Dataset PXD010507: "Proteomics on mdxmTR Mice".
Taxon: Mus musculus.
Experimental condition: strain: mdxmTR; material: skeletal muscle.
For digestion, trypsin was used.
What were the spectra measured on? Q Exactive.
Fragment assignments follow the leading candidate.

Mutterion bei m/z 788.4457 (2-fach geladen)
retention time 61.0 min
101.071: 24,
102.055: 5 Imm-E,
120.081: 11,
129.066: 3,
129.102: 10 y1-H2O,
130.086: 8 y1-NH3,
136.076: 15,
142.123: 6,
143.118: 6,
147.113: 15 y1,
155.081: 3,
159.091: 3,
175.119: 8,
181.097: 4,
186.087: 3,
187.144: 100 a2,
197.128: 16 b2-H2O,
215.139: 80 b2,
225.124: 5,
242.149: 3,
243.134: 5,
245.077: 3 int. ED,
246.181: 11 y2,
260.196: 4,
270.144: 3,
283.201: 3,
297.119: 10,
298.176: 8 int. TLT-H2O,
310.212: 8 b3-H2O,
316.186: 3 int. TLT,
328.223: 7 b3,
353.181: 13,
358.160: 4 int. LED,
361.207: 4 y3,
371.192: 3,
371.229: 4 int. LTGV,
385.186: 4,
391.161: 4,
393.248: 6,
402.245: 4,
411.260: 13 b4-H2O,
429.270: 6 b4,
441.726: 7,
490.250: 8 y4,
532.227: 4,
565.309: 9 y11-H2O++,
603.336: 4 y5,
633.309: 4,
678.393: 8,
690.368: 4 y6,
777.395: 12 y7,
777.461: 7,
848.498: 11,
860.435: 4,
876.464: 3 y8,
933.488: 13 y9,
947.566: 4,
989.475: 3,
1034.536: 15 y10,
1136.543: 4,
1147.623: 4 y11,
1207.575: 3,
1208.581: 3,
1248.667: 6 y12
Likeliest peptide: TILTLTGVSSLEDVK
Confidence: 99%
Runners-up: nothing close
PTMs: none; Formula: C69H122N16O25; Calculated mass: 1574.8767 Da; Mass error: +0.1 ppm; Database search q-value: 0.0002; Protein match: Glycerol-3-phosphate phosphatase (Pgp, Q8CHP8); Location: 276-290; Protein's organism: Mus musculus; Observed mass: 1574.877 Da; Order taken from the database: T1-I2
Probably co-isolated: ELQAFENIEDEIK (2+, m/z 789.39): 243.134 b2; 260.196 y2; 371.192 b3; 633.309 y5; 860.435 y7; 989.475 y8; 1136.543 y9; 1207.575 y10